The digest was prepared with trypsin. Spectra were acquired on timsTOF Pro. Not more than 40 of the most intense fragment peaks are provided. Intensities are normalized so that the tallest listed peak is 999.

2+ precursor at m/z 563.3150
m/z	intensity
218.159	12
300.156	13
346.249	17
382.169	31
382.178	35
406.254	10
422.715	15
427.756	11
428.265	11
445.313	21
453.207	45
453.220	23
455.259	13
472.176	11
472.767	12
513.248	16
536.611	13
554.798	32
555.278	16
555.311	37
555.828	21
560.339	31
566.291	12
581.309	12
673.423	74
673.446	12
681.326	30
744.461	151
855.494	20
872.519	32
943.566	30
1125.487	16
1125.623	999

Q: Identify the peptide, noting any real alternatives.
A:
1) (pyro)-QAAQALDVAKK	confident, 99%

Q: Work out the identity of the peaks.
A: 300.16 int(ALD), 346.25 y3, 382.17 b4, 427.76 y8-H2O++, 445.31 y4, 453.21 b5, 554.80 prec-NH3++, 560.34 y5, 566.29 b6, 673.42 y6, 681.33 b7, 744.46 y7, 855.49 y8-NH3, 872.52 y8, 943.57 y9, 1125.62 prec

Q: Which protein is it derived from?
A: Intestinal-type alkaline phosphatase (ALPI, P19111), residues 34 to 44 (shared; other genes: 6).